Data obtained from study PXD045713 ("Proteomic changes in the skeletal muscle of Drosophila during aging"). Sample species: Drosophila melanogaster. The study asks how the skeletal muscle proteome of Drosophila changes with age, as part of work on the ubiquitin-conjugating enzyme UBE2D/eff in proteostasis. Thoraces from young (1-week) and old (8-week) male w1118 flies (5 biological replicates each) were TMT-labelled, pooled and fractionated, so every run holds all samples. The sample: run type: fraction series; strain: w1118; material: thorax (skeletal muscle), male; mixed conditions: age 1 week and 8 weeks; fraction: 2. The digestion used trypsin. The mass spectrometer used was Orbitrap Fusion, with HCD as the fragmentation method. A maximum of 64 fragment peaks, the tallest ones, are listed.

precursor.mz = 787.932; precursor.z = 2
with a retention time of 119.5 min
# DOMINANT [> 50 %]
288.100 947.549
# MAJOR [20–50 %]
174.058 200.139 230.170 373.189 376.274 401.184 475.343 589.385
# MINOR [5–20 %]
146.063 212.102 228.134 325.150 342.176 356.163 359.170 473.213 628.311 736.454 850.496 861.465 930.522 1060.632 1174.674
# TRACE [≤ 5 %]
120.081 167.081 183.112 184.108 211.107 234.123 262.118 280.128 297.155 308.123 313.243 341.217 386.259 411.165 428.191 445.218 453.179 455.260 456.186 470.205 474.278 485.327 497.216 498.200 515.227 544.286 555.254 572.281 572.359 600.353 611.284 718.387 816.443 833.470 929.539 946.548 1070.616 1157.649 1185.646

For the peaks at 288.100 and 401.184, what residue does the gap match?
Gap of 113.084 observed, consistent with residue mass 113.084 for leucine or isoleucine (L/I).

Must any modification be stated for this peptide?
Yes, list acetylation on the N-terminus and a TMT 6/10/11-plex tag on K11.

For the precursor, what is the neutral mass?
In daltons, 1573.849, from (m/z − 1.00728) × 2.

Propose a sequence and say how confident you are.
(+42.01)-MNINLPNFNVK(+229.16) (prob. 0.99)

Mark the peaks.
120.08 (imm. F); 146.06 (a1); 174.06 (b1); 184.11 (internal-PN-CO); 200.14 (internal-NI-CO); 212.10 (internal-PN); 228.13 (internal-NI); 230.17 (tag ion); 234.12 (internal-NF-CO); 262.12 (internal-NF); 288.10 (b2); 341.22 (internal-INL); 342.18 (internal-NIN); 359.17 (internal-PNF); 373.19 (a3); 376.27 (y1); 401.18 (b3); 455.26 (internal-NINL); 473.21 (internal-PNFN); 474.28 (y6(2+)); 475.34 (y2); 497.22 (b4-H2O); 498.20 (b4-NH3); 515.23 (b4); 572.28 (internal-PNFNV); 572.36 (y3-NH3); 589.39 (y3); 611.28 (b5-NH3); 628.31 (b5); 736.45 (y4); 833.47 (y5-NH3); 850.50 (y5); 930.52 (y6-NH3); 947.55 (y6); 1060.63 (y7); 1157.65 (y8-NH3); 1174.67 (y8)